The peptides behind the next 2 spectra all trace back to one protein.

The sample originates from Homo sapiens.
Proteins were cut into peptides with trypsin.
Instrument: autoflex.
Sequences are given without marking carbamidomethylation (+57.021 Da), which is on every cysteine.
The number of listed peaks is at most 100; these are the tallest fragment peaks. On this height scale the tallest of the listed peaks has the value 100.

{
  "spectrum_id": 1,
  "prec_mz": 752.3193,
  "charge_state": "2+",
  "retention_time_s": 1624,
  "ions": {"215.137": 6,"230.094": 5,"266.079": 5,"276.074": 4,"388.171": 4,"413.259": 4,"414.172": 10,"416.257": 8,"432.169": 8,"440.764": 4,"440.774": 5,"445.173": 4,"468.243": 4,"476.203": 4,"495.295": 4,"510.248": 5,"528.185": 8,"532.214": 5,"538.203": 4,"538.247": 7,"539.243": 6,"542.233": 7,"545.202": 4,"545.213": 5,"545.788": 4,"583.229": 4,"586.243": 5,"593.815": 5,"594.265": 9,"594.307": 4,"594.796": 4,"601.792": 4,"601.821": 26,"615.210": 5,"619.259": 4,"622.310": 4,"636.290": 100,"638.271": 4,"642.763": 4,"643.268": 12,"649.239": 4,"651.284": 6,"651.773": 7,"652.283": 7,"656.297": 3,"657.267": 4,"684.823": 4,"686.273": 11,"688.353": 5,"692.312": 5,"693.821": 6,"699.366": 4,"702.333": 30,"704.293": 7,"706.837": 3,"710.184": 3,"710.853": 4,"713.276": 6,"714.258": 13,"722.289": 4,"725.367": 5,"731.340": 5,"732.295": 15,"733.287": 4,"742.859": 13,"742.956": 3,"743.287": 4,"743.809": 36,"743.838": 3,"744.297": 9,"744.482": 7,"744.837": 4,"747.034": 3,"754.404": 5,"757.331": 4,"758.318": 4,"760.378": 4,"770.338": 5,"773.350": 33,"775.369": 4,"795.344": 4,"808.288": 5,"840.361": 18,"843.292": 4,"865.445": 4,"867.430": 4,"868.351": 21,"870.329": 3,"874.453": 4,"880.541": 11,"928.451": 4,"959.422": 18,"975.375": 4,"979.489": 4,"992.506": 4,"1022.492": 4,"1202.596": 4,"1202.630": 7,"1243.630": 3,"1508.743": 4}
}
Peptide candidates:
  AMNNNWHPGCFR: secure
Annotation:
| m/z | ion |
|---|---|
| 528.185 | b5-NH3 |
| 539.243 | y4 |
| 545.213 | b5 |
| 594.265 | y9^2+ |
| 619.259 | y5-NH3 |
| 636.290 | y5 |
| 642.763 | y10-NH3^2+ |
| 651.284 | y10^2+ |
| 713.276 | b6-H2O |
| 714.258 | b6-NH3 |
| 743.809 | precursor-NH3^2+ |
| 773.350 | y6 |
| 840.361 | a7 |
| 868.351 | b7 |
| 959.422 | y7 |

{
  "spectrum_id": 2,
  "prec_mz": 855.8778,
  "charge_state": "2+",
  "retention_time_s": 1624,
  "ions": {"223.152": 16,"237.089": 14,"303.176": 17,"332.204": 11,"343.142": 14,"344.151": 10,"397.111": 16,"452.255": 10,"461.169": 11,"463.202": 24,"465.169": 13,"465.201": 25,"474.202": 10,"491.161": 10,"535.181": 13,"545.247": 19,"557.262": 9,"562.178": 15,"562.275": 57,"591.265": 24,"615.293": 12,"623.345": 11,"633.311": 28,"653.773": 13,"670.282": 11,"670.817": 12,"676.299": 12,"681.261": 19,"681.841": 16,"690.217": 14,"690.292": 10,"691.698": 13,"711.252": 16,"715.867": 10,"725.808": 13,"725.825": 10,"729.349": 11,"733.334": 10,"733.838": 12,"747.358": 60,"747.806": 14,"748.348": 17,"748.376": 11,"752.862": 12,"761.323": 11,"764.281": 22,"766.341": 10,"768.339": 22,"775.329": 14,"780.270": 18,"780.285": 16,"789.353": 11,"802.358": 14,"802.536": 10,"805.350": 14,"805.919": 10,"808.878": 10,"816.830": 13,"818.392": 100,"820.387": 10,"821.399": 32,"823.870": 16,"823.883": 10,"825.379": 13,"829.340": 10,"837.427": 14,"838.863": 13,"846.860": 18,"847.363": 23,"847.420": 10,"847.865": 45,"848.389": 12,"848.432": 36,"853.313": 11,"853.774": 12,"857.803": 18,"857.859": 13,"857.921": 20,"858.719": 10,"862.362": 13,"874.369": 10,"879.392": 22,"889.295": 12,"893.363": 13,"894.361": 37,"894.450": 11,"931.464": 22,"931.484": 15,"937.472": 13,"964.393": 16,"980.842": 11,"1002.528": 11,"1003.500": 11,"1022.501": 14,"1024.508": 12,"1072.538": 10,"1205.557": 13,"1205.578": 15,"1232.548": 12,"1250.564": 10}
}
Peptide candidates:
  TGSNM(+15.99)SDALANAVCQR: secure
Annotation:
| m/z | ion |
|---|---|
| 303.176 | y2 |
| 463.202 | y3 |
| 545.247 | y4-NH3 |
| 562.275 | y4 |
| 633.311 | y5 |
| 676.299 | y12^2+ |
| 733.334 | y13^2+ |
| 733.838 | y13^2+ isotope |
| 747.358 | y6 |
| 768.339 | y14-NH3^2+ |
| 780.285 | b8 |
| 805.350 | y15^2+ |
| 818.392 | y7 |
| 823.883 | precursor-CH4SO^2+ |
| 846.860 | precursor-H2O^2+ |
| 847.363 | precursor-NH3^2+ |
| 847.865 | precursor-NH3^2+ isotope |
| 893.363 | b9 |
| 931.484 | y8 |
| 964.393 | b10 |
| 1002.528 | y9 |

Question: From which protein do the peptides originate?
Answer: LIM and senescent cell antigen-like-containing domain protein 2 (LIMS2, Q7Z4I7).

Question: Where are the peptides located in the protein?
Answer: TGSNMSDALANAVCQR (2-17), AMNNNWHPGCFR (90-101).

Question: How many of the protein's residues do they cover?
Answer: Coverage by residue: 28 of 341 (8%).